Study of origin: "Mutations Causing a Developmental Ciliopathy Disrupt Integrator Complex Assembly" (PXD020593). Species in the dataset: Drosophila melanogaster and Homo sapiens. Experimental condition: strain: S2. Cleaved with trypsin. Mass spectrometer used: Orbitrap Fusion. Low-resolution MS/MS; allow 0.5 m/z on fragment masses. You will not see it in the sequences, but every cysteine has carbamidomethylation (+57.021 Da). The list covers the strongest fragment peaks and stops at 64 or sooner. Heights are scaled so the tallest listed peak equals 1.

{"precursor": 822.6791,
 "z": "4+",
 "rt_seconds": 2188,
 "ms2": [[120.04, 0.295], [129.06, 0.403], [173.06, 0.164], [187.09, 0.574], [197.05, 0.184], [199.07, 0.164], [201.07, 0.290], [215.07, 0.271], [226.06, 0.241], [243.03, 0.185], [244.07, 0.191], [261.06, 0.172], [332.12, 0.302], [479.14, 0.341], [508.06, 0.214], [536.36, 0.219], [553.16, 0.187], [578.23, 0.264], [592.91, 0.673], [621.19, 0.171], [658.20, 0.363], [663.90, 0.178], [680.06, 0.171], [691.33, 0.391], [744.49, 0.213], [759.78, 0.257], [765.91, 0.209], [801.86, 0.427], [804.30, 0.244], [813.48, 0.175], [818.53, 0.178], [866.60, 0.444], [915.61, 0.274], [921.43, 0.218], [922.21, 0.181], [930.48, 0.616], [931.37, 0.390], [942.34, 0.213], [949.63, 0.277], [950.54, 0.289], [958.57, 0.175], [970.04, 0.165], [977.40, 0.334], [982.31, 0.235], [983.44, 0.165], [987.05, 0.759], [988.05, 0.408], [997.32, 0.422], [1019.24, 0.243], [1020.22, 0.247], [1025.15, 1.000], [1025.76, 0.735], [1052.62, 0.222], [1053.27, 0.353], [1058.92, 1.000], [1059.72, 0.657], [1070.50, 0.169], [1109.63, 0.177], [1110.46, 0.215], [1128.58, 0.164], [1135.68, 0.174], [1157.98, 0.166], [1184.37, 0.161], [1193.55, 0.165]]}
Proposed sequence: ITEAERELQNMLQEDELRDAVLLVFANK [firm]
Chemical formula: C142H235N39O48S
Precursor mass error: +0.2 ppm
Intensity explained: 57%
From protein: ADP ribosylation factor 4 (Arf4, P40945)
Location: 100-127
Species: Drosophila melanogaster
Measured neutral mass: 3286.687 Da
Peak identities: 120.04: imm F, 129.06: y(1)-H2O, 187.09: a(2), 197.05: b(2)-H2O, 215.07: b(2), 243.03: y(2)-H2O, 244.07: y(2)-NH3, 261.06: y(2), 332.12: y(3), 479.14: y(4), 578.23: y(5), 592.91: b(10)++, 658.20: b(11)++ or y(17)+++, 680.06: y(12)++, 691.33: y(6), 744.49: y(13)++, 801.86: y(14)++, 804.30: y(7), 866.60: y(15)++, 915.61: y(23)+++, 930.48: y(16)++, 942.34: b(8), 958.57: y(24)+++, 982.31: y(25)+++, 987.05: y(17)++, 1025.15: y(26)+++, 1052.62: y(18)++, 1058.92: y(27)+++, 1070.50: b(9), 1109.63: y(19)++, 1157.98: b(19)++, 1193.55: b(20)++